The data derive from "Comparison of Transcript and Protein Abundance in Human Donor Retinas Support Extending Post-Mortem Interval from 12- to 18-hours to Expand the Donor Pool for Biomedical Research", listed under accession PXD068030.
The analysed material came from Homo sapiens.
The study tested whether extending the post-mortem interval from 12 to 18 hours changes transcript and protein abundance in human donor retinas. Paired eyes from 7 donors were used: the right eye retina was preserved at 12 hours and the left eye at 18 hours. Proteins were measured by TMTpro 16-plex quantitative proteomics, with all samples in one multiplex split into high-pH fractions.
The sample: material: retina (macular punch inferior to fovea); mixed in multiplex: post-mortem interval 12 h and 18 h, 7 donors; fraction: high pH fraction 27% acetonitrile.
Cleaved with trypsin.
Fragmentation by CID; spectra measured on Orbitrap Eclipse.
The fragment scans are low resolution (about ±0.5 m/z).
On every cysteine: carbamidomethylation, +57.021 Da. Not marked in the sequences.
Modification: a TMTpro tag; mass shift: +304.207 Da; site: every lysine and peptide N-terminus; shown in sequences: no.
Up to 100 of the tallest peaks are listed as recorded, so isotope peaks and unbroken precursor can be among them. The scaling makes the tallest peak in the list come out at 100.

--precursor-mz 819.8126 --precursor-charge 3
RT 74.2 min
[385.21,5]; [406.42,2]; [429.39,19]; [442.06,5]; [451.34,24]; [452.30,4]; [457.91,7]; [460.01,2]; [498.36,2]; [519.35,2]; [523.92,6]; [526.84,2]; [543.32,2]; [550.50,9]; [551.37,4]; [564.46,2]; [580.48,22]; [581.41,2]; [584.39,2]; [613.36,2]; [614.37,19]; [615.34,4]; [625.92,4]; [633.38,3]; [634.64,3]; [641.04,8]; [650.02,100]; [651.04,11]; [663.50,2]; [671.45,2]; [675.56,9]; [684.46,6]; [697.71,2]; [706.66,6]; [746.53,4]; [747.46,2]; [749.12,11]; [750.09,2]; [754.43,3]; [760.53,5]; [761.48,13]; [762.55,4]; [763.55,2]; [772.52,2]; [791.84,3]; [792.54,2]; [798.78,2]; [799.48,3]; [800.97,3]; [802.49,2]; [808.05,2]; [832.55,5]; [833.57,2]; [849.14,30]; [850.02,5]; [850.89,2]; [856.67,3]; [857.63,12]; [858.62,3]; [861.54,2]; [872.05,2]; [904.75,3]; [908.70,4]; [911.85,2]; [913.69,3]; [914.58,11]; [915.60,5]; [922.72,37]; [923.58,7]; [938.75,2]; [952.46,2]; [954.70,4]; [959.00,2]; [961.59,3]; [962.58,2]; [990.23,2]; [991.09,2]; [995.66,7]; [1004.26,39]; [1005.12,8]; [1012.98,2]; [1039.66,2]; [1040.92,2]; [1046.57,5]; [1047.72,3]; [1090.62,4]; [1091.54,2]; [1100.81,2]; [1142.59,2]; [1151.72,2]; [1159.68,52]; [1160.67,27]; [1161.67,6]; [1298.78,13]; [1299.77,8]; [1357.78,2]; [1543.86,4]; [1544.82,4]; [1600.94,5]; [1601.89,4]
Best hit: TLNIN(deam)GQIPTGEGPPLVK 95%
Modified residues: deamidation on N5; Molecular formula: C98[13C]14H187N23[15N]4O33; Mass error: +1.0 ppm; Share of listed intensity explained: 61%; Bonds covered: 13 of 17; Organism: Homo sapiens
Labelled peaks: 451.34 is y1; 550.50 is y2; 663.50 is y3; 760.53 is y4; 857.63 is y5; 429.39 is y5++; 914.58 is y6; 457.91 is y6++; 1100.81 is y8; 1298.78 is y10; 650.02 is y10++; 706.66 is y11++; 856.67 is y14++; 519.35 is b2; 633.38 is b3; 746.53 is b4; 861.54 is b5; 1046.57 is b7; 1159.68 is b8; 580.48 is b8++; 1357.78 is b10; 1543.86 is b12; 772.52 is b12++; 1600.94 is b13; 800.97 is b13++; 954.70 is b16++; 1004.26 is b17++; 761.48 is y12-H2O++; 452.30 is y1 13C; 551.37 is y2 13C; 747.46 is b4 13C; 858.62 is y5 13C; 915.60 is y6 13C; 1047.72 is b7 13C; 1160.67 is b8 13C; 1299.77 is y10 13C; 1544.82 is b12 13C; 1601.89 is b13 13C